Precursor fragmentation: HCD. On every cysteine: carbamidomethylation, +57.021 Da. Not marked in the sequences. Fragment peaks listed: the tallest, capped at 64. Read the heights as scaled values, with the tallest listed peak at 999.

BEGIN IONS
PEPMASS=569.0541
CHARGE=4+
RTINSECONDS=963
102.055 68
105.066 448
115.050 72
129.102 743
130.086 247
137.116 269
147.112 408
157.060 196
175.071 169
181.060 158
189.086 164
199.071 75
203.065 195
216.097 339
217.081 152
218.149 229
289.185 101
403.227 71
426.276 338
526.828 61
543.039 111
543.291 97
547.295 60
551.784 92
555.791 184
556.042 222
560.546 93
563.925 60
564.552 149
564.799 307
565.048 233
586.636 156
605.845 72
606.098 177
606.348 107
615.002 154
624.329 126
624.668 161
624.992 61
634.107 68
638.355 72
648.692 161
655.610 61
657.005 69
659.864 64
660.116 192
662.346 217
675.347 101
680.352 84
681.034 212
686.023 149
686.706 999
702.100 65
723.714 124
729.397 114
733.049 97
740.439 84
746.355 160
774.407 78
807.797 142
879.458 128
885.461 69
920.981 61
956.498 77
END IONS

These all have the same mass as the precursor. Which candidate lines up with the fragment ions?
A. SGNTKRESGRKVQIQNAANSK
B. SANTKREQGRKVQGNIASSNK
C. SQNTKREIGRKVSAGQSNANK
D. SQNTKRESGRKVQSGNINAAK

SQNTKRESGRKVQSGNINAAK, choice D. Count the b and y ions that match: 2 for A, 3 for B, 6 for C and 13 for D.

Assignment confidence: 99%
Fragment ions: 102.055 = imm(E) | 129.102 = y(1)-18 | 130.086 = y(1)-17 | 147.112 = y(1) | 199.071 = b(2)-17 | 216.097 = b(2) | 218.149 = y(2) | 289.185 = y(3) | 403.227 = y(4) | 547.295 = y(20)(4+) | 564.552 = precursor-18(4+) | 564.799 = precursor-17(4+) | 565.048 = precursor-17(4+)+i | 586.636 = b(16)(3+) | 624.329 = b(17)(3+) | 624.668 = b(17)(3+)+i | 648.692 = y(18)(3+) | 662.346 = b(18)(3+) | 686.023 = b(19)(3+) | 686.706 = y(19)(3+) | 729.397 = y(20)(3+) | 774.407 = y(8)